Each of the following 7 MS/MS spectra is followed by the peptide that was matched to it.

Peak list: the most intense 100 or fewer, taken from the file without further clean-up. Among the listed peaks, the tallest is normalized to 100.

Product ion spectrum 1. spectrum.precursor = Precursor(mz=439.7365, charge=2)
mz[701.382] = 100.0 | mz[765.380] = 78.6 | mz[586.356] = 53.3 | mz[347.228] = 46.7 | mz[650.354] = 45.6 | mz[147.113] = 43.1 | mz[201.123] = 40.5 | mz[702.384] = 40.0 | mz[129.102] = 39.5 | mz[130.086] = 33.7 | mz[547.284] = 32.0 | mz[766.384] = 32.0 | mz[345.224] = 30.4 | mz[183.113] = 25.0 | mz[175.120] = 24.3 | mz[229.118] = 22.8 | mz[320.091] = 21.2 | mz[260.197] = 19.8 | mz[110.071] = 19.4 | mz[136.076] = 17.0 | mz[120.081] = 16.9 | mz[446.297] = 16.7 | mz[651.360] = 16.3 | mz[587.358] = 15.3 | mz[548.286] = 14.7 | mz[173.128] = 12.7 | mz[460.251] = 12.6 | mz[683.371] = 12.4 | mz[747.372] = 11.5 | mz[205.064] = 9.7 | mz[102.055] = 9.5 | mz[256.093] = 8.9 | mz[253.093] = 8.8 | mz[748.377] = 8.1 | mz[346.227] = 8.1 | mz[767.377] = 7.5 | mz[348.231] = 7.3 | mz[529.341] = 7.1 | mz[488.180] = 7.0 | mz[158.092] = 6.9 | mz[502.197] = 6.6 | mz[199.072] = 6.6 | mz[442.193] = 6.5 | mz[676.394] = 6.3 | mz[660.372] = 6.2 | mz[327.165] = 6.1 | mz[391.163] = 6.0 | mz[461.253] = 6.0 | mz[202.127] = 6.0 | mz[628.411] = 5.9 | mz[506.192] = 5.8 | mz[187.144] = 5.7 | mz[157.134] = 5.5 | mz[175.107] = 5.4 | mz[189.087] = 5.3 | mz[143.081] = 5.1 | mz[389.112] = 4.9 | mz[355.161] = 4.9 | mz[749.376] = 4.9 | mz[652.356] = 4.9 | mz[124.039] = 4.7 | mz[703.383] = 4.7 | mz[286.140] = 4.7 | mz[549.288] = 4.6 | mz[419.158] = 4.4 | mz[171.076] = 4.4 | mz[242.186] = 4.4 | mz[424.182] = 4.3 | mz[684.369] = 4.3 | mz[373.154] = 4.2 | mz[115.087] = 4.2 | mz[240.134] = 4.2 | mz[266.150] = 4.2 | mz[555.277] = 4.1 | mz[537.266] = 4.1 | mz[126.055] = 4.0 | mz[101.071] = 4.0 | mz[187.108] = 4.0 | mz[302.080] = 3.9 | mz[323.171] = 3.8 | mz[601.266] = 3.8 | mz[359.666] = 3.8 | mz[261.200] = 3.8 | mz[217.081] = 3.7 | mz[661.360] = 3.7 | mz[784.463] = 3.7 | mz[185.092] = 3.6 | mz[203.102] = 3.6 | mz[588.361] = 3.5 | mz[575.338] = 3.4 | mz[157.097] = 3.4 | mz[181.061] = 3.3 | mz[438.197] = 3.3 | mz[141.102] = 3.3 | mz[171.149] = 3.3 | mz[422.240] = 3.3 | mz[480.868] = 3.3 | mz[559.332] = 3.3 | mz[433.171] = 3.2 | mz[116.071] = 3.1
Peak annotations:
129.102 y1-H2O
130.086 y1-NH3
147.113 y1
201.123 a2
202.127 a2 M+1
229.118 b2
242.186 y2-H2O
260.197 y2
261.200 y2 M+1
286.140 b3
320.091 int DGM[Oxidation]
347.228 y3
348.231 y3 M+1
391.163 int GM[Oxidation]VS
419.158 int DGM[Oxidation]V
433.171 b4
446.297 y4
555.277 b6-CH4SO
586.356 y6-CH4SO
587.358 y6-CH4SO M+1
588.361 y6-CH4SO M+2
601.266 b6-H2O
650.354 y6
651.360 y6 M+1
701.382 y7-CH4SO
702.384 y7-CH4SO M+1
703.383 y7-CH4SO M+2
747.372 y7-H2O
748.377 y7-H2O M+1
749.376 y7-H2O M+2
765.380 y7
766.384 y7 M+1
Leading candidate: IDGM[Oxidation]VSLK [very high, 99%]
Monoisotopic mass: 877.4579 Da
Cleavages seen: 7 of 7
Order taken from the database: none

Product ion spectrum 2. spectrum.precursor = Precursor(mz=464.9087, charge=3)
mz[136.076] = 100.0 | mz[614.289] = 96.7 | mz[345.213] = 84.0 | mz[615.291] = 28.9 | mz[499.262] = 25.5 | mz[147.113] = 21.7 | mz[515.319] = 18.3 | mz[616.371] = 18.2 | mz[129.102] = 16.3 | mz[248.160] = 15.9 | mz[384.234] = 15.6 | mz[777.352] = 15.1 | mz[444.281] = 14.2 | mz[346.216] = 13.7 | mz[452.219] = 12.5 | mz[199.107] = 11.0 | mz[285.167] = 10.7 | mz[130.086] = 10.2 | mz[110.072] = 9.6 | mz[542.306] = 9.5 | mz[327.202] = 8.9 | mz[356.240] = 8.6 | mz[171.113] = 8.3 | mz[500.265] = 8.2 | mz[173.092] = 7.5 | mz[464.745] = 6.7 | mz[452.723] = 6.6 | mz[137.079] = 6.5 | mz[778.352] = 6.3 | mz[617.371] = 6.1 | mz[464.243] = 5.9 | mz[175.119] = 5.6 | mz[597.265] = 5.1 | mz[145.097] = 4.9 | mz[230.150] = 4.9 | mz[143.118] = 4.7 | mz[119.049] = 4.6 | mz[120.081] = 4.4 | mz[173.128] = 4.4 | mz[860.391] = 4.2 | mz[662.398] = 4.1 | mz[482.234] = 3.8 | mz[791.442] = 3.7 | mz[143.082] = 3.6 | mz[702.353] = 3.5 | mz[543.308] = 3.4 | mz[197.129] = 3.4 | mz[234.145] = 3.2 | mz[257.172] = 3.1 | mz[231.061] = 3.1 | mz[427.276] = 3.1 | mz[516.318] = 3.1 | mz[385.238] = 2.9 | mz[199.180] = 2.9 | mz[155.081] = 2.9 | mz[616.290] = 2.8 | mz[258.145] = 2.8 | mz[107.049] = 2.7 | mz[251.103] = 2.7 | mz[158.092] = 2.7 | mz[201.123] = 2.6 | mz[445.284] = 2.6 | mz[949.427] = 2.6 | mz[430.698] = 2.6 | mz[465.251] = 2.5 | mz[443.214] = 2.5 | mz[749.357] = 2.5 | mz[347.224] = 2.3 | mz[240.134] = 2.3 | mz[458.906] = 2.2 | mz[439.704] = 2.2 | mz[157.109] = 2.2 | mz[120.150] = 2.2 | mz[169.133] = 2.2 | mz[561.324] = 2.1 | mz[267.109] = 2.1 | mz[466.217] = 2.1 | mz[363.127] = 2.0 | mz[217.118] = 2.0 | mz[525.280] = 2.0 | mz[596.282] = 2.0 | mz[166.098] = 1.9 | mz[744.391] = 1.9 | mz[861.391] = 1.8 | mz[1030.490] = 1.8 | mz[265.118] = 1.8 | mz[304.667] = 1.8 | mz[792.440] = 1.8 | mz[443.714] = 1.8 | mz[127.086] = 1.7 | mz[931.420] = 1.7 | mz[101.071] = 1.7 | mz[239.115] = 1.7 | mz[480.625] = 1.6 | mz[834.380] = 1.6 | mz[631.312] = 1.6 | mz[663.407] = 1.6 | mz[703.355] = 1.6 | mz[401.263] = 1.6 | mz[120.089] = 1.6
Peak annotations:
129.102 y1-H2O
130.086 y1-NH3
136.076 imm. Y
137.079 imm. Y M+1
143.118 int AV-CO
145.097 int TA-CO
147.113 y1
155.081 int TA-H2O
169.133 int VP-CO
171.113 int AV
173.092 int TA
197.129 int VP
199.107 int PT
230.150 y2-H2O
231.061 int DD
248.160 y2
257.172 a3
265.118 int YT
285.167 b3
327.202 y3-H2O
345.213 y3
346.216 y3 M+1
356.240 a4
384.234 b4
385.238 b4 M+1
430.698 b8-H2O++
439.704 b8++
444.281 y4
445.284 y4 M+1
458.906 parent-H2O+++
482.234 b5-NH3
499.262 b5
500.265 b5 M+1
515.319 y5
516.318 y5 M+1
596.282 b6-H2O
597.265 b6-NH3
614.289 b6
615.291 b6 M+1
616.290 b6 M+2
616.371 y6
617.371 y6 M+1
749.357 a7
777.352 b7
778.352 b7 M+1
860.391 b8-H2O
861.391 b8-H2O M+1
931.420 b9-H2O
1030.490 b10-H2O
Leading candidate: RGAVDDYTAVPTK [very high, 99%]
Monoisotopic mass: 1391.7045 Da
Cleavages seen: 10 of 12
Order taken from the database: R1-A3

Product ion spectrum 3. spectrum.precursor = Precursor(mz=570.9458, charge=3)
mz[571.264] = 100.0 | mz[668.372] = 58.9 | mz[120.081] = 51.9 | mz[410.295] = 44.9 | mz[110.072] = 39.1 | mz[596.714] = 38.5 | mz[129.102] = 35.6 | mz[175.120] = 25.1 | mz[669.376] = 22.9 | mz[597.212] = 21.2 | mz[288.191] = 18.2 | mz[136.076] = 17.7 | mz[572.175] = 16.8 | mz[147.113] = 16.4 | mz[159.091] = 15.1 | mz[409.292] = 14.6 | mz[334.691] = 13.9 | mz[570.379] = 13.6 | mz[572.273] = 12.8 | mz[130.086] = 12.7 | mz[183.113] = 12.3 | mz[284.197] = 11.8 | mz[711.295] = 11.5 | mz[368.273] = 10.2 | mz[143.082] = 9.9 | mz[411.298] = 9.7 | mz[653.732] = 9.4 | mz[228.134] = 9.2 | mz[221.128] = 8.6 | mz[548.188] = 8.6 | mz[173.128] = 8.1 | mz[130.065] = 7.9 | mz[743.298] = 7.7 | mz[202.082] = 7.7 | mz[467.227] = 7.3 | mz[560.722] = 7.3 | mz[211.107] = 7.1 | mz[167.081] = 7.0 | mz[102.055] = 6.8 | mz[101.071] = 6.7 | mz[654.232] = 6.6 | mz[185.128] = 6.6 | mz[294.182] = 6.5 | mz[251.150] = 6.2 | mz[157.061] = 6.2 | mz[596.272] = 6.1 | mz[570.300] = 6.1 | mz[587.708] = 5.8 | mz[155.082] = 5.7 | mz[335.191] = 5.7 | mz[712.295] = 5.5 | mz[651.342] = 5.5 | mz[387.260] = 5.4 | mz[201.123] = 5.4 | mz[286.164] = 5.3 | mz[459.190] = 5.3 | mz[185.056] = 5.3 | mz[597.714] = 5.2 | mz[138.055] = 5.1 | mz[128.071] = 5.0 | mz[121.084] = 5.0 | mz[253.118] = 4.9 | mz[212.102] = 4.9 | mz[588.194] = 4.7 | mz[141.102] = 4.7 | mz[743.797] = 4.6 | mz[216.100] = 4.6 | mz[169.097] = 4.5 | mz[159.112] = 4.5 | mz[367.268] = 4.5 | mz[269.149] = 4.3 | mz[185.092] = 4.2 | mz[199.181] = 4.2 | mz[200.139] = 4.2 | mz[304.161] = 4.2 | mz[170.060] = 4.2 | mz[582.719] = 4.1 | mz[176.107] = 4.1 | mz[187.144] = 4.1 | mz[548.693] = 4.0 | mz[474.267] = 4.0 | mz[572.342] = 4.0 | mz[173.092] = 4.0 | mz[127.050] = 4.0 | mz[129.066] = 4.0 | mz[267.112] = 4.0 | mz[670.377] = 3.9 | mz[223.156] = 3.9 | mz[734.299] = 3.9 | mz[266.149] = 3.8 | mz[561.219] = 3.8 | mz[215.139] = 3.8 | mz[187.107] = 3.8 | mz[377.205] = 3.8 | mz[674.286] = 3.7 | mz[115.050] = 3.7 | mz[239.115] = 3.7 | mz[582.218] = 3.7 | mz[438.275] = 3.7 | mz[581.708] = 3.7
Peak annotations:
101.071 a1
102.055 imm. E
120.081 imm. F
121.084 imm. F M+1
175.120 y1
212.102 b2-H2O
266.149 int PPA
286.164 y5++
304.161 y2
334.691 y6++
335.191 y6++ M+1
459.190 b4-NH3
474.267 y4
651.342 y6-NH3
668.372 y6
669.376 y6 M+1
670.377 y6 M+2
Leading candidate: QTVM[Oxidation]FTATM[Oxidation]PPAVER [high, 90%]
Monoisotopic mass: 1709.8117 Da
Cleavages seen: 5 of 14
Order taken from the database: Q1-M9, A12-V13

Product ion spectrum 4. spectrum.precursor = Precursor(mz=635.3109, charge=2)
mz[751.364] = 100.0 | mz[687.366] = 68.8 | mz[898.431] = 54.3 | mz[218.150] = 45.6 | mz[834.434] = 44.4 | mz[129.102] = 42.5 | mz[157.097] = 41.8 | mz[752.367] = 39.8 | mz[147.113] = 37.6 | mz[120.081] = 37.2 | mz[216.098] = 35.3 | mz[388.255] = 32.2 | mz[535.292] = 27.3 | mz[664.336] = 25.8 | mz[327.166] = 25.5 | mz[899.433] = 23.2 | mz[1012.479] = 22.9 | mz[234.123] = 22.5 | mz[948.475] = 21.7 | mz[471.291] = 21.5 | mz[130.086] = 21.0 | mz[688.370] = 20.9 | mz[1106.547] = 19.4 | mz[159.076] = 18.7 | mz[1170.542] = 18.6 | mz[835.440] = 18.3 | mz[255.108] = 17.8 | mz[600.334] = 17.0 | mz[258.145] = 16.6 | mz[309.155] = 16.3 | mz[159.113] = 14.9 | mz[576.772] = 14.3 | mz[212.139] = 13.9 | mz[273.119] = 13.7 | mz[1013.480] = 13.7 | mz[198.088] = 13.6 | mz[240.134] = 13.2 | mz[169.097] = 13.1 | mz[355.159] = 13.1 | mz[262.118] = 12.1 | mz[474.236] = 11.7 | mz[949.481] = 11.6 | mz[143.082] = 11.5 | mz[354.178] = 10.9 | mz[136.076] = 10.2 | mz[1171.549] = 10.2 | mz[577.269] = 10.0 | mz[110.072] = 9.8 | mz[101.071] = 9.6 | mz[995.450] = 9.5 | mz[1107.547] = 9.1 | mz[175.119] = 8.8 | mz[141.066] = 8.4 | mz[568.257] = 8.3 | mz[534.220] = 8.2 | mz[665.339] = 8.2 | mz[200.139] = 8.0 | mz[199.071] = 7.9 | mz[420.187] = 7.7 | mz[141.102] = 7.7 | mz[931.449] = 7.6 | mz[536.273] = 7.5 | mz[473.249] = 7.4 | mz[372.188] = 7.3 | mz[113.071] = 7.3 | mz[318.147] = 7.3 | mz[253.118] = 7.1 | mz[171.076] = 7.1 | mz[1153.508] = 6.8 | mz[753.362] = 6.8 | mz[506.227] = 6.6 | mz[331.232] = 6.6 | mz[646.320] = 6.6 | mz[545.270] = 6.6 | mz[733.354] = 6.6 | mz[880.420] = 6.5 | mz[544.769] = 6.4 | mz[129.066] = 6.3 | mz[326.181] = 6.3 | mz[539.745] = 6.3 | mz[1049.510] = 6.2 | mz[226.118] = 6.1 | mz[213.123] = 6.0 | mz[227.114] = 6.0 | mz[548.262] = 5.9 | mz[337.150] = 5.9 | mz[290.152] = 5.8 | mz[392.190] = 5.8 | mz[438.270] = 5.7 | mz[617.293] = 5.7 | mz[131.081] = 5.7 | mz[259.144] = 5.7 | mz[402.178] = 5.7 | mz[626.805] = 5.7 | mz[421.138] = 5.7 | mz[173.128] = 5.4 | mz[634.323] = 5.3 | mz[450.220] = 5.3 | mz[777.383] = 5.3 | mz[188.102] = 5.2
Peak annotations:
120.081 imm. F
129.102 a2
130.086 y1-NH3
131.081 int GT-CO
141.066 int GT-H2O
147.113 y1
157.097 b2
159.076 int GT
188.102 int TN-CO
198.088 int TN-H2O
200.139 y2-H2O
216.098 int TN
218.150 y2
234.123 int NF-CO
240.134 b3-H2O
255.108 int GTN-H2O
258.145 b3
262.118 int NF
273.119 int GTN
318.147 int M[Oxidation]GL
331.232 y3
354.178 b4-H2O
355.159 b4-NH3
372.188 b4
388.255 y4
420.187 int GTNF
421.138 int SEM[Oxidation]G
471.291 y5-CH4SO
535.292 y5
548.262 y10-H2O++
576.772 y11-H2O++
577.269 y11-H2O++ M+1
600.334 y6-CH4SO
626.805 parent-NH3++
646.320 y6-H2O
664.336 y6
665.339 y6 M+1
687.366 y7-CH4SO
688.370 y7-CH4SO M+1
733.354 y7-H2O
751.364 y7
752.367 y7 M+1
834.434 y8-CH4SO
835.440 y8-CH4SO M+1
880.420 y8-H2O
898.431 y8
899.433 y8 M+1
948.475 y9-CH4SO
949.481 y9-CH4SO M+1
995.450 y9-NH3
1012.479 y9
1013.480 y9 M+1
1106.547 y11-CH4SO
1107.547 y11-CH4SO M+1
1153.508 y11-NH3
1170.542 y11
1171.549 y11 M+1
Leading candidate: VGTNFSEM[Oxidation]GLAK [very high, 99%]
Monoisotopic mass: 1268.6071 Da
Cleavages seen: 11 of 11
Order taken from the database: none

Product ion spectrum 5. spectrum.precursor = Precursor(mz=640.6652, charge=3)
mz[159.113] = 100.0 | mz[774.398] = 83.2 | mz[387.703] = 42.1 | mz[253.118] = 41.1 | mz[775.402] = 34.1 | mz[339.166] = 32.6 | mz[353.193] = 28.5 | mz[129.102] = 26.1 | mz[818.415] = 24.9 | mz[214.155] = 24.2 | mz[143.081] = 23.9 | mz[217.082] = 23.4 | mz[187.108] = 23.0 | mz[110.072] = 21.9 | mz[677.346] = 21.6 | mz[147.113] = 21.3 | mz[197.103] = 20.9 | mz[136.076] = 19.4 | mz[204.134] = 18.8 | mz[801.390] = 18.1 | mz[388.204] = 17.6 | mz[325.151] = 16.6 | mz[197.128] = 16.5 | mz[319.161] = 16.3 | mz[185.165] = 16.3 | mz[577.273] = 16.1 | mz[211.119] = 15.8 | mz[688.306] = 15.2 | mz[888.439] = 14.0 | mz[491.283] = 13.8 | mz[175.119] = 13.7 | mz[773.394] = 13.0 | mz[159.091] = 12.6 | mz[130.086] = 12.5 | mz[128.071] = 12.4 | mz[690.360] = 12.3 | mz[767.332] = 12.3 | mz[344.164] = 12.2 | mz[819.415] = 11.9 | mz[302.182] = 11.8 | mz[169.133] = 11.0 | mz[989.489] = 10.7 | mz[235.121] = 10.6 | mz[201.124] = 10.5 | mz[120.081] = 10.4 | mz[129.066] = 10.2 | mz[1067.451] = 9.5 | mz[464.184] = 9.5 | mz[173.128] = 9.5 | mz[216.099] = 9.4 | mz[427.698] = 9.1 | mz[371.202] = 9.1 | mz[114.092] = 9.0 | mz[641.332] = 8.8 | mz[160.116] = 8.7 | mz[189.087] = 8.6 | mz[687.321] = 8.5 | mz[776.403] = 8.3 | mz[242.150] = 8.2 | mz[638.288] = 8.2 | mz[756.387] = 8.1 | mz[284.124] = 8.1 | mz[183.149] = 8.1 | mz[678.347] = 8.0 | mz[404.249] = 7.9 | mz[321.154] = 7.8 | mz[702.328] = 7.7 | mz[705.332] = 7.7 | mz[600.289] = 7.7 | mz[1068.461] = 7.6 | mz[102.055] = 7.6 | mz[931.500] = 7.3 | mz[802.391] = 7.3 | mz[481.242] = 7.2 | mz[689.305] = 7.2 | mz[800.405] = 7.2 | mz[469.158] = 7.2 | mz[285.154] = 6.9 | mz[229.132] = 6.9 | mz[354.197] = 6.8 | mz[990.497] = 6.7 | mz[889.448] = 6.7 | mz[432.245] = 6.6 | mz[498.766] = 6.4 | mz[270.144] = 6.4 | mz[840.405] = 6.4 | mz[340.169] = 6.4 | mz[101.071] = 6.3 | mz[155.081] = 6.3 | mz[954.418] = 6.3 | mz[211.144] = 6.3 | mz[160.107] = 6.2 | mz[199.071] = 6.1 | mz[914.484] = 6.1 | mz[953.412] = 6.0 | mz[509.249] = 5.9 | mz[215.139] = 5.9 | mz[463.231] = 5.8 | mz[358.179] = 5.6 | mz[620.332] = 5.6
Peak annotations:
101.071 a1
102.055 imm. E
110.072 imm. H
129.102 y1-H2O
130.086 y1-NH3
147.113 y1
214.155 a2
242.150 b2
284.124 int PGE
344.164 b7-H2O++
387.703 y8++
388.204 y8++ M+1
404.249 y4
491.283 y5
577.273 int PHGGDL
677.346 y7
678.347 y7 M+1
687.321 b7-H2O
688.306 b7-NH3
689.305 b7-NH3 M+1
705.332 b7
756.387 y8-H2O
774.398 y8
775.402 y8 M+1
776.403 y8 M+2
800.405 b8-H2O
801.390 b8-NH3
802.391 b8-NH3 M+1
818.415 b8
819.415 b8 M+1
888.439 y9
889.448 y9 M+1
931.500 b9
989.489 y10
990.497 y10 M+1
Leading candidate: QIPHGGDLLTNPGESGSLK [very high, 99%]
Monoisotopic mass: 1918.9749 Da
Cleavages seen: 10 of 18
Order taken from the database: Q1-I2, P3-D7, G13-E14, G16-L18

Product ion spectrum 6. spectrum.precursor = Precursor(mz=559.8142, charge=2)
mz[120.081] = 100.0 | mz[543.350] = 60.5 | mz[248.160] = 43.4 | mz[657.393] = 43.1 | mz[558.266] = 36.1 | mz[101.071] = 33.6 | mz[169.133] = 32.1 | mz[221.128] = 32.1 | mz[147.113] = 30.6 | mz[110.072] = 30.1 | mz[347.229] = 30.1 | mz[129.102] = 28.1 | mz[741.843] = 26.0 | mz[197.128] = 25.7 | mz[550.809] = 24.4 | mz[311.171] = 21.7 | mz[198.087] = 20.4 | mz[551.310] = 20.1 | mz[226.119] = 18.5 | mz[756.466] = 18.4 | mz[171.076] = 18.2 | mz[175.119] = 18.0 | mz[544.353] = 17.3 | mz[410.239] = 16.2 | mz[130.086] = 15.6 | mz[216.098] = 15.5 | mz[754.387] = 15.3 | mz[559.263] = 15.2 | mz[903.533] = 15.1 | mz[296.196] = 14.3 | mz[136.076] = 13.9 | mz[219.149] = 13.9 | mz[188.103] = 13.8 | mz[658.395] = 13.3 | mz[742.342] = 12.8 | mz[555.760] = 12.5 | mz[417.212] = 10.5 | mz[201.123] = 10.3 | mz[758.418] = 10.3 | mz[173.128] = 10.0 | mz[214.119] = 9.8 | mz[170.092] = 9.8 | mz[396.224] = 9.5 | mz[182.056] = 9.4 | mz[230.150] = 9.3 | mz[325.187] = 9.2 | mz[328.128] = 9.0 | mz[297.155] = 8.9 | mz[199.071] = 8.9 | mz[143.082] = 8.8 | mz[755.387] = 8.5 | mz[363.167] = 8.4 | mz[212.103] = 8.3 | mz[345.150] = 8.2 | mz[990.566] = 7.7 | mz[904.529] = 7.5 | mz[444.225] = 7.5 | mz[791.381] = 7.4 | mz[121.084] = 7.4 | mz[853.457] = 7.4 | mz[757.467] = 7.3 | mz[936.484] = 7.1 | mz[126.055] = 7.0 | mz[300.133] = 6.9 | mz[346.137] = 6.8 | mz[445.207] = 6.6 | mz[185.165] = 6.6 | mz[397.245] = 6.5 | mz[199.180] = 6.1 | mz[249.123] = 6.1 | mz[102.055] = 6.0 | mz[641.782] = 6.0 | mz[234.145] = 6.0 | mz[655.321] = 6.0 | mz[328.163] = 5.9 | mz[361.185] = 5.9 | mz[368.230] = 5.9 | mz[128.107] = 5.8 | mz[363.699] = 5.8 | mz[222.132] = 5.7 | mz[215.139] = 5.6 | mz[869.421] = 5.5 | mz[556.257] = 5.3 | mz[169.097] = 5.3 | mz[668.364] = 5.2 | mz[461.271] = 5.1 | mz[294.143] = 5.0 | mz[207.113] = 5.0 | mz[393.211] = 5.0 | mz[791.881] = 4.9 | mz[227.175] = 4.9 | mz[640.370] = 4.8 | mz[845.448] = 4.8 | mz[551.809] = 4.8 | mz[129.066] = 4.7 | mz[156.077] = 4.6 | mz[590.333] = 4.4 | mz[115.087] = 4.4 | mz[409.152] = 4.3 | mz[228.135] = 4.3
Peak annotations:
101.071 a1
120.081 imm. F
121.084 imm. F M+1
129.102 y1-H2O
130.086 y1-NH3
147.113 y1
169.133 int PV-CO
173.128 int VT-CO
188.103 a2
197.128 int PV
198.087 b2-H2O
199.071 b2-NH3
201.123 int VT
212.103 int NP
214.119 int VN
216.098 b2
230.150 y2-H2O
248.160 y2
296.196 int PVV
311.171 int VNP
346.137 b3-NH3
347.229 y3
361.185 int FVN
363.167 b3
397.245 int PVVT
410.239 int VNPV
444.225 b4-H2O
445.207 b4-NH3
543.350 y5
544.353 y5 M+1
550.809 parent-H2O++
551.310 parent-H2O++ M+1
551.809 parent-H2O++ M+2
640.370 y6-NH3
655.321 b6-H2O
657.393 y6
658.395 y6 M+1
754.387 b7-H2O
755.387 b7-H2O M+1
756.466 y7
757.467 y7 M+1
853.457 b8-H2O
903.533 y8
904.529 y8 M+1
990.566 y9
Leading candidate: QSFVNPVVTK [very high, 99%]
Monoisotopic mass: 1117.6132 Da
Cleavages seen: 8 of 9
Order taken from the database: P6-V7

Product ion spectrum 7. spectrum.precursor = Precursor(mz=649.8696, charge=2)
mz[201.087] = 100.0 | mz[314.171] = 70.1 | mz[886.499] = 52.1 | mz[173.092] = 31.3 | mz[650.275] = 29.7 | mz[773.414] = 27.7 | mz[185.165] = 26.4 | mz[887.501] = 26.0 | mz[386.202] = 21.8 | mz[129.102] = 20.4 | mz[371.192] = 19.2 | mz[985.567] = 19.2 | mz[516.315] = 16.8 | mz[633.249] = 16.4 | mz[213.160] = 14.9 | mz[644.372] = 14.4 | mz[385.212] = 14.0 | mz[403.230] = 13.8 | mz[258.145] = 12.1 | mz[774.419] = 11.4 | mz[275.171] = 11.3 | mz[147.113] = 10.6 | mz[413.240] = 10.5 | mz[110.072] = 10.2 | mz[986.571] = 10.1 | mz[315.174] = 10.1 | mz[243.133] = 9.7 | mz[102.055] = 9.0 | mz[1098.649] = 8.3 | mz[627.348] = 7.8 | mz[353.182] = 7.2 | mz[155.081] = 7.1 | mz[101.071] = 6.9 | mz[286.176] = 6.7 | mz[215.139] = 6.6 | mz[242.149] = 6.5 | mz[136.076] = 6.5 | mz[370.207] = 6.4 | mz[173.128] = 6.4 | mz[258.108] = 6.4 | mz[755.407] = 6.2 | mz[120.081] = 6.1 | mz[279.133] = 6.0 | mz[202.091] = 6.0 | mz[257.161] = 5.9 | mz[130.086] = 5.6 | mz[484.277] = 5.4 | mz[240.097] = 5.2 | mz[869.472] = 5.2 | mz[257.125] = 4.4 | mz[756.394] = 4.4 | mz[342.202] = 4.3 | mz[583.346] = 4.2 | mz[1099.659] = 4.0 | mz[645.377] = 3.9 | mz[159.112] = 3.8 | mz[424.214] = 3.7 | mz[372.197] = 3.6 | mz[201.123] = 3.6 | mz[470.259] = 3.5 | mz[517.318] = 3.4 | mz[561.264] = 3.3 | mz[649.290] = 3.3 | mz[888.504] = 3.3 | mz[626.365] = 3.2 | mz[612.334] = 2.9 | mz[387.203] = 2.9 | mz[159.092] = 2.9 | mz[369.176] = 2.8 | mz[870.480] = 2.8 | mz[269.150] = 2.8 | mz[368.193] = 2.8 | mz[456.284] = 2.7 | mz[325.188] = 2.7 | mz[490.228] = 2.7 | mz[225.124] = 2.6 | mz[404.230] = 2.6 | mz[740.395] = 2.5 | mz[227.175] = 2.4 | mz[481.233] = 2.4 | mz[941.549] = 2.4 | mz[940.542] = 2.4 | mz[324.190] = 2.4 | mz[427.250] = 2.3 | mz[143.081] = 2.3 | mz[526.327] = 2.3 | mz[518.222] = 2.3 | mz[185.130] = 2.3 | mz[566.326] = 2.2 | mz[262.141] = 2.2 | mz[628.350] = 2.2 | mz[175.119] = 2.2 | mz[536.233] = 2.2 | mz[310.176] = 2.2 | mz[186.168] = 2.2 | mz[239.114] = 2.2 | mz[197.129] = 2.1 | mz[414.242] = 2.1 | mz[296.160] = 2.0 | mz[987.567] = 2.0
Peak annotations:
101.071 imm. Q
102.055 imm. E
129.102 y1-H2O
130.086 y1-NH3
147.113 y1
173.092 a2
185.165 int LV-CO
186.168 int LV-CO M+1
201.087 b2
202.091 b2 M+1
213.160 int LV
215.139 int EL-CO
225.124 int EL-H2O
240.097 int EQ-H2O
242.149 int QI
243.133 int EL
257.125 int QQ
257.161 y2-H2O
258.108 int EQ
258.145 y2-NH3
275.171 y2
286.176 a3
296.160 b3-H2O
314.171 b3
315.174 b3 M+1
324.190 int ELV-H2O
342.202 int ELV
353.182 int LEQ-H2O
370.207 int QIQ
371.192 int LEQ
372.197 int LEQ M+1
386.202 y3-NH3
387.203 y3-NH3 M+1
403.230 y3
404.230 y3 M+1
413.240 b4
414.242 b4 M+1
470.259 int VLEQ
484.277 y8-H2O++
516.315 y4
517.318 y4 M+1
526.327 b5
627.348 y5-NH3
628.350 y5-NH3 M+1
644.372 y5
645.377 y5 M+1
755.407 y6-H2O
756.394 y6-NH3
773.414 y6
774.419 y6 M+1
869.472 y7-NH3
870.480 y7-NH3 M+1
886.499 y7
887.501 y7 M+1
888.504 y7 M+2
985.567 y8
986.571 y8 M+1
987.567 y8 M+2
1098.649 y9
1099.659 y9 M+1
Leading candidate: AELVLEQIQQK [very high, 99%]
Monoisotopic mass: 1297.7242 Da
Cleavages seen: 9 of 10
Order taken from the database: A1-E2

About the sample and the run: Sampled organism(s): Drosophila melanogaster. Proteins were digested with trypsin. Acquisition details: instrument Q Exactive, fragmentation HCD.